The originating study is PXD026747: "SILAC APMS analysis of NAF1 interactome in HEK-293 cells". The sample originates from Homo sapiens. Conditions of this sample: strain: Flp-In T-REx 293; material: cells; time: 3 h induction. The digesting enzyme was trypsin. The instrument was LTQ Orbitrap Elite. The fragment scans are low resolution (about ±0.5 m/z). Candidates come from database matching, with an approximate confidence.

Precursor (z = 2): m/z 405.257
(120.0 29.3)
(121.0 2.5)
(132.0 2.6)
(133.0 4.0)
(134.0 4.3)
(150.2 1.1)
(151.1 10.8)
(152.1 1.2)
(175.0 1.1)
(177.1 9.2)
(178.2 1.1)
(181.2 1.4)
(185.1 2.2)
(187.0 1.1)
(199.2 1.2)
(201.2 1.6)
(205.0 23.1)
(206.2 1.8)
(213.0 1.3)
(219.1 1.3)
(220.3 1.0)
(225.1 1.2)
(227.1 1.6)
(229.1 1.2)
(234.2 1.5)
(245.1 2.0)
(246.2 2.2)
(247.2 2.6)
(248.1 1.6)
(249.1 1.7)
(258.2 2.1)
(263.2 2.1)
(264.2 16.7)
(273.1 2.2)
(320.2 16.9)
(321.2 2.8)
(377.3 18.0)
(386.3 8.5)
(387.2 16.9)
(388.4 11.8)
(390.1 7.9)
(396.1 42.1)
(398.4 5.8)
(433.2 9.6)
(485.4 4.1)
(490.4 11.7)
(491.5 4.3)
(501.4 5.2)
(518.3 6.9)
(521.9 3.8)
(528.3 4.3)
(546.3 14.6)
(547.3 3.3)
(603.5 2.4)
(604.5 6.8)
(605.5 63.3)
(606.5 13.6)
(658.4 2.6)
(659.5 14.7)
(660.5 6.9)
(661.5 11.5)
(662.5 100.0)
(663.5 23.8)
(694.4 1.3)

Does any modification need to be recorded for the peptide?
Yes. To be listed: a SILAC label on K7.

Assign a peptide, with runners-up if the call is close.
FGDLILK[+4.0251]
Confidence in the match: confident, 99%

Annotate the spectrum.
| m/z | ion |
|---|---|
| 151.1 | y(1) |
| 264.2 | y(2) |
| 377.3 | y(3) |
| 490.4 | y(4) |
| 605.5 | y(5) |
| 662.5 | y(6) |
| 205.0 | b(2) |
| 320.2 | b(3) |
| 433.2 | b(4) |
| 546.3 | b(5) |
| 659.5 | b(6) |
| 134.0 | y(1)-17 |
| 247.2 | y(2)-17 |
| 528.3 | b(5)-18 |
| 177.1 | a(2) |
| 518.3 | a(5) |
| 396.1 | precursor-18^2+ |
| 491.5 | y(4) M+1 |
| 547.3 | b(5) M+1 |
| 606.5 | y(5) M+1 |
| 660.5 | b(6) M+1 |
| 663.5 | y(6) M+1 |

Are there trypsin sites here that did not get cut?
No.

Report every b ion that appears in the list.
b2, b3, b4, b5 and b6.

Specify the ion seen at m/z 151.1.
You are looking at y(1) at m/z 151.1, which corresponds to the last residue (K), charge 1+.